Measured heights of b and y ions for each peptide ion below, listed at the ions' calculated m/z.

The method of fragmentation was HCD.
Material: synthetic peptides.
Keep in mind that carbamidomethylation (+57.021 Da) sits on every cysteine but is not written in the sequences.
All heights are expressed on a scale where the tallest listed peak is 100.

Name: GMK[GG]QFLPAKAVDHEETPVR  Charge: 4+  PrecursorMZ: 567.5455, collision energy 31
175.119	9	y1+
186.124	2	y3++
189.069	4	b2+
371.240	11	y3+
396.218	4	b10+++
431.207	13	b3+
434.220	10	y7++
472.288	13	y4+
483.588	36	y13+++
521.283	6	y14+++
541.267	9	y9++
556.284	2	b14+++
559.266	6	b4+
570.305	5	y15+++
576.786	15	y10++
601.330	21	y5+
612.992	2	y16+++
640.833	22	y11++
676.352	19	y12++
693.704	18	y17+++
700.871	4	b12++
706.334	26	b5+
724.878	100	y13++
730.373	19	y6+
781.420	6	y14++
819.418	8	b6+
854.954	13	y15++
867.432	15	y7+
918.984	4	y16++
982.459	10	y8+
1081.527	6	y9+
1152.564	7	y10+

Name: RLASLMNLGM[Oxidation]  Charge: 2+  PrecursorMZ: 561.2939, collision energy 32
166.053	79	y1+
223.075	100	y2+
270.192	2	b2+
336.159	19	y3+
336.697	2	b6++
341.230	5	b3+
393.718	5	b7++
428.262	7	b4+
450.202	5	y4+
450.260	3	b8++
478.771	2	b9++
541.346	30	b5+
581.242	2	y5+
672.386	39	b6+
786.429	91	b7+
899.513	56	b8+
956.535	59	b9+

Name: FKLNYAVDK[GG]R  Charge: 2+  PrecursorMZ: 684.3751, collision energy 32
175.119	22	y1+
276.171	30	b2+
389.255	23	b3+
417.257	60	y2+
532.284	13	y3+
610.841	13	y9++
631.352	17	y4+
666.361	14	b5+
702.389	51	y5+
865.453	44	y6+
979.496	91	y7+
1092.580	100	y8+

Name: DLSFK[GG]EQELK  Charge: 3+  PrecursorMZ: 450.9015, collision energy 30
147.113	76	y1+
229.118	65	b2+
260.197	55	y2+
316.150	11	b3+
389.239	21	y3+
444.743	64	y6++
517.298	29	y4+
518.277	48	y7++
561.793	48	y8++
618.335	9	y9++
646.341	100	y5+
888.479	72	y6+

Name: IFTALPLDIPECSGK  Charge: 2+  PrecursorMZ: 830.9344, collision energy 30
261.160	9	b2+
362.207	9	b3+
433.245	24	b4+
451.197	4	y4+
546.329	6	b5+
558.274	10	y10++
614.816	2	y11++
677.292	47	y6+
790.376	11	y7+
905.403	7	y8+
1018.487	4	y9+
1115.540	100	y10+
1228.624	7	y11+
1299.661	3	y12+
1400.709	4	y13+

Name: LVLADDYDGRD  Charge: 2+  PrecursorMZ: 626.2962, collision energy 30
134.045	3	y1+
213.160	85	b2+
326.244	18	b3+
347.167	20	y3+
397.281	3	b4+
462.194	8	y4+
520.220	10	y9++
569.754	2	y10++
625.258	21	y5+
740.285	25	y6+
855.312	56	y7+
926.349	71	y8+
1039.433	100	y9+
1138.501	6	y10+

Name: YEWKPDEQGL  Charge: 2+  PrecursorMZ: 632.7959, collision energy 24
132.102	8	y1+
159.095	15	imm(W)
189.123	30	y2+
293.113	79	b2+
317.182	7	y3+
474.709	2	b7++
479.193	19	b3+
486.743	6	y8++
538.738	17	b8++
551.264	1	y9++
567.249	18	b9++
607.287	8	b4+
658.304	42	y6+
786.399	26	y7+
819.367	6	b6+
948.410	19	b7+
972.479	100	y8+
1076.468	33	b8+
1101.521	11	y9+
1133.490	12	b9+

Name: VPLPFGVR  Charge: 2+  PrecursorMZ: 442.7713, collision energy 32
175.119	7	y1+
197.128	28	b2+
288.169	31	y5++
310.213	3	b3+
331.209	5	y3+
344.711	2	y6++
393.237	5	y7++
478.277	8	y4+
575.330	100	y5+
688.414	16	y6+
785.467	11	y7+

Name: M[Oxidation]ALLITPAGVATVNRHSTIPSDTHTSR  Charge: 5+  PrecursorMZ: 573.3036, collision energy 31
175.119	21	y1+
219.080	33	b2+
262.151	3	y2+
301.156	21	y5++
332.164	58	b3+
363.199	12	y3+
402.186	3	y7++
445.248	36	b4+
450.712	67	y8++
500.258	9	y4+
507.254	3	y9++
558.332	18	b5+
601.305	21	y5+
603.638	9	y16+++
627.317	30	y17+++
659.380	15	b6+
679.347	42	y19+++
703.026	18	y20+++
716.332	12	y6+
735.377	39	y21+++
769.060	15	y22+++
803.364	21	y7+
804.896	6	y14++
854.430	9	y15++
884.491	9	b9+
900.417	100	y8+
904.954	18	y16++
940.472	33	y17++
1018.517	24	y19++

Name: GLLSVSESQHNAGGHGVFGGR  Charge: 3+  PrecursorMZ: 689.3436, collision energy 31
171.113	23	b2+
175.119	3	y1+
284.197	15	b3+
289.162	7	y3+
365.193	6	y7++
371.229	11	b4+
422.215	3	y9++
436.230	13	y4+
457.733	2	y10++
514.755	4	y11++
535.299	4	y5+
583.284	19	y12++
592.320	18	y6+
647.313	3	y13++
690.829	28	y14++
729.379	5	y7+
737.855	2	b15++
755.351	20	y15++
786.401	5	y8+
798.867	100	y16++
843.422	16	y9+
848.401	37	y17++
891.917	82	y18++
914.459	14	y10+
948.459	26	y19++
1028.502	17	y11+
1165.561	9	y12+

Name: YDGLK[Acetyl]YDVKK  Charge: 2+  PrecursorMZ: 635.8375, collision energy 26
147.113	19	y1+
275.208	16	y2+
279.098	29	b2+
336.119	29	b3+
374.276	16	y3+
411.740	6	y6++
449.203	12	b4+
468.282	5	y7++
489.303	12	y4+
496.792	100	y8++
554.306	41	y9++
619.309	12	b5+
652.366	45	y5+
782.372	3	b6+
822.472	56	y6+
897.399	8	b7+
935.556	8	y7+
992.578	50	y8+
996.467	6	b8+
1107.604	20	y9+
1124.562	3	b9+

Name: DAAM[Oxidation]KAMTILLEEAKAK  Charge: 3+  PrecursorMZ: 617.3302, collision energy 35
147.113	57	y1+
187.071	100	b2+
218.150	30	y2+
258.108	49	b3+
338.187	2	y6++
346.245	32	y3+
368.162	11	b7++
394.729	13	y7++
417.282	34	y4+
418.686	12	b8++
451.271	9	y8++
475.228	6	b9++
507.813	2	y9++
531.770	2	b10++
546.325	40	y5+
659.376	2	y12++
675.367	78	y6+
723.423	2	y13++
735.316	11	b7+
788.451	74	y7+
796.941	6	y14++
832.460	16	y15++
836.364	35	b8+
901.535	62	y8+
949.448	13	b9+
1014.619	5	y9+
1062.532	7	b10+
1115.667	4	y10+

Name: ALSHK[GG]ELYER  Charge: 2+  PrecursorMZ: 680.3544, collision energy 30
175.119	20	y1+
185.128	10	b2+
304.162	8	y2+
409.219	5	b4+
467.225	14	y3+
544.778	58	y7++
580.309	13	y4+
588.294	100	y8++
593.299	4	b9++
644.836	17	y9++
651.357	6	b5+
709.352	33	y5+
780.400	7	b6+
893.484	7	b7+
951.489	49	y6+
1056.547	2	b8+
1088.548	13	y7+
1175.580	25	y8+
1185.590	5	b9+